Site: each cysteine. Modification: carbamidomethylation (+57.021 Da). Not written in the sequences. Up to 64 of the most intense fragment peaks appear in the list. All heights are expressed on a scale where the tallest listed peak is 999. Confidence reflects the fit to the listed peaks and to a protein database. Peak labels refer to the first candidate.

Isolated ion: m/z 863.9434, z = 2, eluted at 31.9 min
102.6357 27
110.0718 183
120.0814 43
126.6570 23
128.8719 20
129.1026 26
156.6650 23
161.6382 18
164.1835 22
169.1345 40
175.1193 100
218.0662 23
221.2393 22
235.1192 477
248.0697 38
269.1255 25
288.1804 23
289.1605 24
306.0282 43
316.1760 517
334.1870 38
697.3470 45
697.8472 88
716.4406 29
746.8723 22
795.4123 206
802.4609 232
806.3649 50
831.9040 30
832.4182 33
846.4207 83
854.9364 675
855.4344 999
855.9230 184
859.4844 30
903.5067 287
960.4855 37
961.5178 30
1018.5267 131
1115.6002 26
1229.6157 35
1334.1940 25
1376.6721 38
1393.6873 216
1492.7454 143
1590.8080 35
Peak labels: {"y1": 175.1193, "y2": 289.1605, "y7": 802.4609, "y8": 903.5067, "y9": 1018.5267, "y12": 1393.6873, "y12^2": 697.3470, "y13": 1492.7454, "y13^2": 746.8723, "y14^2": 795.4123, "b2": 235.1192, "b3": 334.1870, "y12-NH3": 1376.6721, "b3-H2O": 316.1760, "b7-H2O": 806.3649, "precursor-H2O^2": 854.9364, "precursor-NH3^2": 855.4344, "internal SC": 248.0697, "H immonium": 110.0718, "F immonium": 120.0814}
Potential peptides:
- HPVSCKDTPGFIVNR, probability 0.90
Theoretical neutral mass: 1725.8621 Da
Precursor error: +5.9 ppm
Intensity explained: 82%
Bond coverage: 8 of 14
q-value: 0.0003
From protein: Hydroxyacyl-coenzyme A dehydrogenase, mitochondrial (HADH, Q16836)
Residues: 207-221
Observed mass: 1725.872 Da

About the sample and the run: The material is from Homo sapiens. Sample details: run type: fraction series; material: kidney cortex biopsy, pooled; fraction: gel slice 17. Protease used: trypsin. MS used: Q Exactive HF.